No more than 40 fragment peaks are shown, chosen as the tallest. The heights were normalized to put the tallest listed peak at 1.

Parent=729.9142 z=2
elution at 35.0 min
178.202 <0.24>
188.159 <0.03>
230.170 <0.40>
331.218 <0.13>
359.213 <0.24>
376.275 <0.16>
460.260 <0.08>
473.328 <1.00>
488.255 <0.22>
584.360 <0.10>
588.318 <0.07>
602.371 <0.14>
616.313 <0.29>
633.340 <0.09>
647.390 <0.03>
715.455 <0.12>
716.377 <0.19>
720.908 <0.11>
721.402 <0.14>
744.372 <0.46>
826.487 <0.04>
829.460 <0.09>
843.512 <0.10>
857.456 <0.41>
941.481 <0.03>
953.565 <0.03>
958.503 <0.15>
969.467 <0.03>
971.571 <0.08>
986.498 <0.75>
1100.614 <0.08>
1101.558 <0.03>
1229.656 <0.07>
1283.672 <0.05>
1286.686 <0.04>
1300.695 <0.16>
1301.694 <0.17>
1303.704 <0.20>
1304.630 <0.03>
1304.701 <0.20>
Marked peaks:
y1: 376.28
y2: 473.33
y3: 602.37
y4: 715.46
y5: 843.51
y6: 971.57
y7: 1100.61
b1: 359.21
b2: 488.26
b3: 616.31
b4: 744.37
b5: 857.46
b6: 986.50
y3-H2O: 584.36
y5-NH3: 826.49
y6-H2O: 953.57
b6-NH3: 969.47
a1: 331.22
a2: 460.26
a3: 588.32
a4: 716.38
a5: 829.46
a6: 958.50
precursor-H2O^2+: 720.91
precursor-NH3^2+: 721.40
tag ion: 230.17
Proposed peptides: {"[TMT6plex]-EEQQLEPK[TMT6plex]": "high"}
Modified residues: a TMT 6/10/11-plex tag on the N-terminus and a TMT 6/10/11-plex tag on K8
Calculated mass: 1457.8132 Da
Mass error: +0.5 ppm
Bonds covered: 7 of 7
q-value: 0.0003
Source protein: Stromal membrane-associated protein 1 (Smap1, Q91VZ6)
Neutral mass: 1457.814 Da

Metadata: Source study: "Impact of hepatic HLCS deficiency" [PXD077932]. Sample from Mus musculus. Experimental condition: run type: fraction series; material: liver; genotype: Hlcs floxed; time: 24 h fasted; tmt mix: eGFP-injected control and iCre-injected Hlcs liver knockout; fraction: 9. Protease used: trypsin. Spectra were acquired by HCD fragmentation; the instrument was Orbitrap Fusion Lumos.